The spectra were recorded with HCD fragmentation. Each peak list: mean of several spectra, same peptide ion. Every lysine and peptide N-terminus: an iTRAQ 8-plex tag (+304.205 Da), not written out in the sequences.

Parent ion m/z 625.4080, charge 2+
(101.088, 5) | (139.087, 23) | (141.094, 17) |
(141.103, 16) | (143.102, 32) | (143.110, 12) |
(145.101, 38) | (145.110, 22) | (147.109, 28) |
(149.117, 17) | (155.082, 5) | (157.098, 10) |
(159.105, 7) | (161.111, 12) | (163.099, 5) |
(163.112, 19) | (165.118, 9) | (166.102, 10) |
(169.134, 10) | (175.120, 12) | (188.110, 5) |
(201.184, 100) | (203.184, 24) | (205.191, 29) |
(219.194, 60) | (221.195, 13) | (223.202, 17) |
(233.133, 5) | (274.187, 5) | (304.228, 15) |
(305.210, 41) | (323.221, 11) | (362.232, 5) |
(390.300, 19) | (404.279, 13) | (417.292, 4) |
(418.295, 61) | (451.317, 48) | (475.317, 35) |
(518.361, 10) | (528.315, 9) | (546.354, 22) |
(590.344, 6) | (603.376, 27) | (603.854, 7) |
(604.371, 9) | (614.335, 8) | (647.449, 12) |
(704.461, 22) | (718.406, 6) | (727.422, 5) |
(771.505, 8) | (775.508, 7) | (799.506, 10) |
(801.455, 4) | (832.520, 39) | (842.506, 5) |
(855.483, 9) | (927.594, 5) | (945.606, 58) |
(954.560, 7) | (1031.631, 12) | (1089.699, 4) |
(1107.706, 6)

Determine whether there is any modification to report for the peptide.
Modifications to report: none.

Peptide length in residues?
The peptide is 7 residues long.

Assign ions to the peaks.
305.210 = tag ion | 390.300 = a1 | 418.295 = b1 | 451.317 = y1 | 475.317 = b2 | 518.361 = a3 | 546.354 = b3 | 603.376 = b4 | 604.371 = b4 isotope | 647.449 = y3 | 704.461 = y4 | 771.505 = a6 | 775.508 = y5 | 799.506 = b6 | 832.520 = y6

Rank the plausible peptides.
1. IGAGPVK (99%)

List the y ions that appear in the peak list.
y1, y3, y4, y5 and y6.

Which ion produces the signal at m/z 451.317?
The peak at m/z 451.317 is the ion y1, which here means the last residue (K), charge 1+.